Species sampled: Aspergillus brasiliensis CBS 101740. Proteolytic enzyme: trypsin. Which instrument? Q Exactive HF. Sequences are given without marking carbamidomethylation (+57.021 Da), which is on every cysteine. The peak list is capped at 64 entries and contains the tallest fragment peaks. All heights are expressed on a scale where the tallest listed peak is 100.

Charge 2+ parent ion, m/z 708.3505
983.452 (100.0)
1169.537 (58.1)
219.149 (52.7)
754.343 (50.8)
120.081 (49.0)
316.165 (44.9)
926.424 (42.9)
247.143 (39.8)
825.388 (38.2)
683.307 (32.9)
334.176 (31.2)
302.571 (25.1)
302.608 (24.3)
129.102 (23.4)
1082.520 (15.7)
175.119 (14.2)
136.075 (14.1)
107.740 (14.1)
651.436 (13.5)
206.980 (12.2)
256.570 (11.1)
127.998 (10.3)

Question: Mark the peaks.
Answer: y1 at 175.119, y6 at 683.307, y7 at 754.343, y8 at 825.388, y9 at 926.424, y10 at 983.452, y11 at 1082.520, y12 at 1169.537, b2 at 247.143, b3 at 334.176, b3-18 at 316.165, a2 at 219.149, immonium F at 120.081, immonium Y at 136.075

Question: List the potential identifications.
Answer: VFSVGTAASSGYNR, confident, 99%